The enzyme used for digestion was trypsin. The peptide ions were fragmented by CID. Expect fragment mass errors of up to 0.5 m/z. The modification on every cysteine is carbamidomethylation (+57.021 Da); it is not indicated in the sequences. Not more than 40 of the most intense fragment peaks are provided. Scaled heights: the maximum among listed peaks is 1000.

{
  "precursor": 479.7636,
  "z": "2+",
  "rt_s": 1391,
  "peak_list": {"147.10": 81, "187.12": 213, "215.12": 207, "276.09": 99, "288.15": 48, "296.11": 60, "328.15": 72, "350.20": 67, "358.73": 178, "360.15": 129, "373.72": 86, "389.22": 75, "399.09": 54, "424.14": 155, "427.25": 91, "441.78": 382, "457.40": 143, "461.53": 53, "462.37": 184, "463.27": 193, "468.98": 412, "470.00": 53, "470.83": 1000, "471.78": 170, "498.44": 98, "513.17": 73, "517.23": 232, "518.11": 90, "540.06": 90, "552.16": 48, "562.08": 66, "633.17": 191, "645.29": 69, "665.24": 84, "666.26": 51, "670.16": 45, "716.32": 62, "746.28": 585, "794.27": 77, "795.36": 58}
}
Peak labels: 147.10 = y1 +K, 276.09 = y2 +E, 389.22 = y3 +I, 517.23 = y4 +Q, 645.29 = y5 +Q, 716.32 = y6 +A, 358.73 = y6^2+, 296.11 = b3-H2O, 424.14 = b4-H2O, 552.16 = b5-H2O, 665.24 = b6-H2O, 794.27 = b7-H2O, 215.12 = a2, 470.83 = parent-H2O^2+, 518.11 = y4 iso1
Proposed sequence: ELAQQIEK (90%); else QIAELQEK (5%)
Mods: none | Elemental formula: C41H71N11O15 | Measured neutral mass: 957.513 Da